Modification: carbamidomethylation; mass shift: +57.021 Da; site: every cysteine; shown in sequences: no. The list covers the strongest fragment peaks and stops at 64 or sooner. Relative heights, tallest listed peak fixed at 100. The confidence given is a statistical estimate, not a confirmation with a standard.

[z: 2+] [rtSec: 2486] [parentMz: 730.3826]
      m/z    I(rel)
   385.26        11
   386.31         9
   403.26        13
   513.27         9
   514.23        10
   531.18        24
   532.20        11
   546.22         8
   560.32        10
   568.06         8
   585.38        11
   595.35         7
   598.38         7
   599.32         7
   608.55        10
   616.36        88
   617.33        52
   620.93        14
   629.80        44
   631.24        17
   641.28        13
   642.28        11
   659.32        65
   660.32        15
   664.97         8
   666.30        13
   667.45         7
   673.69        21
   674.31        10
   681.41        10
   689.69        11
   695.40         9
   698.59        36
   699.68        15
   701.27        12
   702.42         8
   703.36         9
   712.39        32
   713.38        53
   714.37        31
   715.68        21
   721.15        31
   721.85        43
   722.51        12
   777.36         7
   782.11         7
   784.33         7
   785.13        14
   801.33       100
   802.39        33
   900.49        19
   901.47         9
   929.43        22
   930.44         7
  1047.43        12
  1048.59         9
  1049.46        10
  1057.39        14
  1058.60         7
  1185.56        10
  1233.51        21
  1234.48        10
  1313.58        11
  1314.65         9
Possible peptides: {"ILGEM(ox)VAAQQQQK": "99%"}
Modifications: oxidation on M5; Elemental formula: C61H106N18O21S; Bonds covered: 10 of 12
Interpreted peaks:
403.26 → y3
531.18 → y4
659.32 → y5
801.33 → y7
900.49 → y8
1047.43 → y9
1233.51 → y11
673.69 → y12++
560.32 → b5
929.43 → b9
1057.39 → b10
1185.56 → b11
1313.58 → b12
513.27 → y4-H2O
514.23 → y4-NH3
631.24 → a6
385.26 → a4 or y3-H2O
641.28 → b6-H2O or y5-H2O
721.85 → parent-H2O++
660.32 → y5 isotope
802.39 → y7 isotope
901.47 → y8 isotope
930.44 → b9 isotope
1048.59 → y9 isotope
1234.48 → y11 isotope
1314.65 → b12 isotope

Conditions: Origin (species): Magallana gigas. Sample details: material: gill mitochondria; extract: phosphoprotein-enriched mitochondrial proteins. The protease used was trypsin. Which fragmentation method? CID. Fragment tolerance: 0.5 m/z.